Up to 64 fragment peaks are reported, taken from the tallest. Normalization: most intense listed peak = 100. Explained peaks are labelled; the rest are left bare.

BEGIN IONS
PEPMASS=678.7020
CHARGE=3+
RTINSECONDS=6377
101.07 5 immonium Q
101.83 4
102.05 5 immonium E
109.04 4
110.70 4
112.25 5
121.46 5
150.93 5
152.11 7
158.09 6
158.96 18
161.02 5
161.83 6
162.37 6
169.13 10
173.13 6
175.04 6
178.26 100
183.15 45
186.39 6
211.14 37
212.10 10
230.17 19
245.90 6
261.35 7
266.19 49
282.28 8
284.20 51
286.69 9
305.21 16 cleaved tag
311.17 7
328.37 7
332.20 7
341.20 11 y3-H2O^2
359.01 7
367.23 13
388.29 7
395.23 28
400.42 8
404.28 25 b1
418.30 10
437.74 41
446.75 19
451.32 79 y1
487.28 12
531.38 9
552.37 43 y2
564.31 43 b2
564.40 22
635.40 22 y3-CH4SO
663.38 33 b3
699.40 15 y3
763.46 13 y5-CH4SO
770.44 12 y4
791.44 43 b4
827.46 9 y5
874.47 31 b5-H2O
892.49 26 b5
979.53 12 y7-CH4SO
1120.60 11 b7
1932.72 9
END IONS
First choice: [TMTpro]-VC[Carbamidomethyl]VQTVESGAM[Oxidation]TK[TMTpro]
Estimated confidence: 0.99
Close rivals: none close
Modifications: a TMTpro tag on the N-terminus, carbamidomethylation on C2, oxidation on M11 and a TMTpro tag on K13; Formula: C73[13C]14H150N18[15N]4O28S2; Precursor mass error: +2.9 ppm; Backbone bonds with an ion: 11 of 12; Protein's organism: Mus musculus

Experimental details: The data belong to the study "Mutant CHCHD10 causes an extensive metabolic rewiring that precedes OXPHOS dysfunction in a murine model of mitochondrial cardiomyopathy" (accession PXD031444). The analysed material came from Mus musculus. Conditions of this sample: material: heart. Protease: trypsin. The instrument was Orbitrap Fusion Lumos, and the fragmentation method was HCD.